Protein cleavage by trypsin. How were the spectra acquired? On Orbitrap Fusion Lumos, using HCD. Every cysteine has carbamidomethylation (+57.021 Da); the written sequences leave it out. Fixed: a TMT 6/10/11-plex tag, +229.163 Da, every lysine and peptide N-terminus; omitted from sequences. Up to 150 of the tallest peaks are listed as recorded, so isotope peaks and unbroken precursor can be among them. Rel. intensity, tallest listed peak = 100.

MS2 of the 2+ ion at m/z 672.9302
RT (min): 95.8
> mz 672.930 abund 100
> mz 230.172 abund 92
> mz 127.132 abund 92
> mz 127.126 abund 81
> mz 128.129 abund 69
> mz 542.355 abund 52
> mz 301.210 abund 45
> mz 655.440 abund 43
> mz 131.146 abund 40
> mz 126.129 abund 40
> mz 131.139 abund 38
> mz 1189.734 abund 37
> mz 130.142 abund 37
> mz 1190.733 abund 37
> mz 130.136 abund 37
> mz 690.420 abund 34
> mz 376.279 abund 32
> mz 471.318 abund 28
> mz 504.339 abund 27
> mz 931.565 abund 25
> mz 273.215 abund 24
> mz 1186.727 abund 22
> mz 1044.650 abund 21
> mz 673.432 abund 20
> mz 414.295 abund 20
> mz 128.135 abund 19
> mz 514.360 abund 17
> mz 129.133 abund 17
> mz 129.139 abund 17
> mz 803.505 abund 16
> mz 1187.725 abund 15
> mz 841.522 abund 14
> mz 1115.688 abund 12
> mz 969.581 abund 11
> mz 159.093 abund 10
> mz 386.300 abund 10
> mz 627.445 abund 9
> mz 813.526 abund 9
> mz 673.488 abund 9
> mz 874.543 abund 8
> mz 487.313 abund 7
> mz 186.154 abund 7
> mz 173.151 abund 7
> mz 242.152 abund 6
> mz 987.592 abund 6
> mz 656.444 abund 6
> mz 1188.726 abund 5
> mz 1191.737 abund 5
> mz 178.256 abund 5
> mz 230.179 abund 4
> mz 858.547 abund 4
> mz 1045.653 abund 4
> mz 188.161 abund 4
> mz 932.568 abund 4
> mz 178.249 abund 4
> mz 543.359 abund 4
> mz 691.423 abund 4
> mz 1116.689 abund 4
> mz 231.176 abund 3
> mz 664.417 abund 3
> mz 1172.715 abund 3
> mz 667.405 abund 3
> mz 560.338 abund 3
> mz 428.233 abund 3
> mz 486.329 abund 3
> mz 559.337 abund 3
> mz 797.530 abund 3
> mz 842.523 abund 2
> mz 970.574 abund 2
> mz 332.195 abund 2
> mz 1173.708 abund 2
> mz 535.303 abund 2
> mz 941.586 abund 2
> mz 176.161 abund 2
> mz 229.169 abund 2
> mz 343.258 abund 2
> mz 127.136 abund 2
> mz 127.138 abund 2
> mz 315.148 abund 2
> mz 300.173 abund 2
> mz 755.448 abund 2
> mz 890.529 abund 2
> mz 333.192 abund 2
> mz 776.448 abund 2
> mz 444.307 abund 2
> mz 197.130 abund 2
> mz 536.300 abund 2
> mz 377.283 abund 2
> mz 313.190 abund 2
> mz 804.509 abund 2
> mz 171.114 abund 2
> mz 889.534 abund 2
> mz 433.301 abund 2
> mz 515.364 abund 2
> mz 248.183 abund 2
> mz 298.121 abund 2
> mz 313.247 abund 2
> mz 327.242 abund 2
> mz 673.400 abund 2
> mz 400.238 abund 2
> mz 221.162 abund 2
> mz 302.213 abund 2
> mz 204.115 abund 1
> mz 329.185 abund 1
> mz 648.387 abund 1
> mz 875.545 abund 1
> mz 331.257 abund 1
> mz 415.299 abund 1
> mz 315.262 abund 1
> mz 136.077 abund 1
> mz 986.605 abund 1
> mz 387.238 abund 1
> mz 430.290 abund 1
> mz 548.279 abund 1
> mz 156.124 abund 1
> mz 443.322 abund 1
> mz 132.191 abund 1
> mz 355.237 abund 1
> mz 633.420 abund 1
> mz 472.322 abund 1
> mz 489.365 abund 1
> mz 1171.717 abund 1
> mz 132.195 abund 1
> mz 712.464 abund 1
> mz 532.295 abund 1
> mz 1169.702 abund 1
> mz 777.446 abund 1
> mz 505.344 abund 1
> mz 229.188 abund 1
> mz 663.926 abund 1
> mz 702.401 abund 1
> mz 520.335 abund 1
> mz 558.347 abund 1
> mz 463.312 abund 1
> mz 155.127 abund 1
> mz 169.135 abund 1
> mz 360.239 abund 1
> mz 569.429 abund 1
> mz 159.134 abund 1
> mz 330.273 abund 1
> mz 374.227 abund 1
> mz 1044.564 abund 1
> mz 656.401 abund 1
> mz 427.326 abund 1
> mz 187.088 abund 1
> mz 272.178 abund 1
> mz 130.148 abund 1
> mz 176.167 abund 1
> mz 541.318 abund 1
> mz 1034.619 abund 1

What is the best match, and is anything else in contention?
ALGALWQK (confident)

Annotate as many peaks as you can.
y1 (376.279), y2 (504.339), y3 (690.420), y4 (803.505), y5 (874.543), y6 (931.565), y7 (1044.650), b1 (301.210), b2 (414.295), b3 (471.318), b4 (542.355), b5 (655.440), b6 (841.522), b7 (969.581), y2-H2O (486.329), y2-NH3 (487.313), a1 (273.215), a2 (386.300), a3 (443.322), a4 (514.360), a5 (627.445), a6 (813.526), a7 (941.586), parent-H2O²⁺ (663.926), parent-NH3²⁺ (664.417), parent²⁺ (672.930), internal LG (171.114), internal LGA (242.152), internal LW-CO (272.178), internal LW (300.173), internal WQ (315.148), internal LGAL (355.237), internal LWQ (428.233), Imm-W (159.093), tag ion (230.172), reporter (126.129), reporter (127.126), reporter (127.132), reporter (127.136), reporter (127.138), reporter (128.129), reporter (128.135), reporter (129.133), reporter (129.139), reporter (130.136), reporter (130.142), reporter (130.148), reporter (131.139), reporter (131.146), tag ion M+1 (231.176), b1 M+1 (302.213), y1 M+1 (377.283), b2 M+1 (415.299), b3 M+1 (472.322), y2 M+1 (505.344), a4 M+1 (515.364), b4 M+1 (543.359), b5 M+1 (656.444), parent²⁺ M+1 (673.432), y3 M+1 (691.423), y4 M+1 (804.509), b6 M+1 (842.523), y5 M+1 (875.545), y6 M+1 (932.568), y7 M+1 (1045.653)

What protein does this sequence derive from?
FAD dependent oxidoreductase (Dhaf_3145, B8G1B5), residues 50 to 57.

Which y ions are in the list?
y1, y2, y3, y4, y5, y6 and y7.

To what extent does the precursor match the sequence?
Computed m/z 672.9238, giving +9.5 ppm error.

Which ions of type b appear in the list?
b1, b2, b3, b4, b5, b6 and b7.